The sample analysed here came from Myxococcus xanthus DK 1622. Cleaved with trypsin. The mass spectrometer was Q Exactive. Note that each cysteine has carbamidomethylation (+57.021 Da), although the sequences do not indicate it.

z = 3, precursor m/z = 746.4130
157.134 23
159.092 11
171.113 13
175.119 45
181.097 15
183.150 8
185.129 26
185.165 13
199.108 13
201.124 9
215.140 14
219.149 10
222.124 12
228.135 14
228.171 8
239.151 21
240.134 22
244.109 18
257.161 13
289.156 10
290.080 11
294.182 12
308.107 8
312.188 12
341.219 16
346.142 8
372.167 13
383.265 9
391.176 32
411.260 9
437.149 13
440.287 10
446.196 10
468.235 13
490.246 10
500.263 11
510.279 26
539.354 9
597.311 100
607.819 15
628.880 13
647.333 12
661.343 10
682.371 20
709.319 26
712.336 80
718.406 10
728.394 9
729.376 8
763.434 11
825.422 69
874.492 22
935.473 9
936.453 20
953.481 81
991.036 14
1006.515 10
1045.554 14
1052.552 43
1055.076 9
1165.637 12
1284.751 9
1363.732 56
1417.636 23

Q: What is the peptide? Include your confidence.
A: KQGWFVKPTLVQLDSPTHR - near certain, 99%

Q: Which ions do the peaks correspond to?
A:
- immonium W, 159.09
- internal PT-CO, 171.11
- y1, 175.12
- internal PT-H2O, 181.10
- internal PT, 199.11
- internal TL, 215.14
- internal VQ, 228.14
- internal VK, 228.17
- b2-H2O, 239.15
- b2-NH3, 240.13
- internal GW, 244.11
- b2, 257.16
- internal LVQ, 341.22
- internal QGW, 372.17
- internal GWF, 391.18
- internal PTLV, 411.26
- internal KPTL, 440.29
- y8-H2O²⁺, 468.24
- internal GWFV, 490.25
- b4, 500.26
- y4, 510.28
- y5, 597.31
- b5, 647.33
- y12²⁺, 682.37
- y6, 712.34
- b6-H2O, 728.39
- b6-NH3, 729.38
- y7, 825.42
- b7, 874.49
- y8-H2O, 935.47
- y8-NH3, 936.45
- y8, 953.48
- y17²⁺, 991.04
- y9, 1052.55
- y18²⁺, 1055.08
- y10, 1165.64
- b11, 1284.75
- y12, 1363.73

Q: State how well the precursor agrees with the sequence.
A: Calc. m/z 746.4112, error +2.5 ppm.

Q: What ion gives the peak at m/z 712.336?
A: For m/z 712.336, the assignment is y6: the last 6 residues (DSPTHR), charge 1+.

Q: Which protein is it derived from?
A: L-glutamate gamma-semialdehyde dehydrogenase (pruA, Q1CZZ5), residues 404 to 422.